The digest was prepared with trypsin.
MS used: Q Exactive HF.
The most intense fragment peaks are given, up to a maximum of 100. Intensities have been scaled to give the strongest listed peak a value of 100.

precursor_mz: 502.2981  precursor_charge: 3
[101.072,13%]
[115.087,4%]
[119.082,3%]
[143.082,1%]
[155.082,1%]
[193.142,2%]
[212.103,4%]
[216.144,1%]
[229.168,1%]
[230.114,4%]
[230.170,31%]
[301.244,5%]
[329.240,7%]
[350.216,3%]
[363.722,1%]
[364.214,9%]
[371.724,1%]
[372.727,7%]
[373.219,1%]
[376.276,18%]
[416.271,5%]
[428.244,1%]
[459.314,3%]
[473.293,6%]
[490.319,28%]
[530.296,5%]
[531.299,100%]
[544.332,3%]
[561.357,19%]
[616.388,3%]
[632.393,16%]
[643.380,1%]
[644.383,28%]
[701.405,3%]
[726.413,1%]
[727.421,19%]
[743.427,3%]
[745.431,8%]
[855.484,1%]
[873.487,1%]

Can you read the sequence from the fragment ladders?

Precursor: m/z 502.2981; charge: 3+; neutral mass: 1503.872 Da.

From a start of water plus a proton (19.018), the y ions read from the C-terminal end:
y1 376.276: +357.258 = K(+229.16)
y2 490.319: +114.043 = N
y3 561.357: +71.038 = A
y4 632.393: +71.036 = A
Last y ion to MH+: 872.49 = a gap (residues unknown)

Reading from the N-terminal end, the b series starts at a proton (1.007):
b1 329.240: +328.233 = V with the terminal +229.16
b2 416.271: +87.031 = S
b3 531.299: +115.028 = D
b4 644.383: +113.084 = L/I
b5 745.431: +101.048 = T
b6 873.487: +128.056 = Q

Matched peptide: [+229.1629]-VSDLTQAANK[+229.1629]. Calculated mass: 1503.866 Da. These steps cannot tell L from I.

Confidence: 99%
Peak identities:
Imm-Q 101.072
int AA-CO 115.087
int AA 143.082
int TQ-H2O 212.103
int TQ 230.114
intact tag 230.170
a1 301.244
b1 329.240
y1 376.276
b2 416.271
y2-NH3 473.293
y2 490.319
b3 531.299
y3-NH3 544.332
y3 561.357
a4 616.388
y4 632.393
b4 644.383
b5-H2O 727.421
y5-NH3 743.427
b5 745.431
b6-H2O 855.484
b6 873.487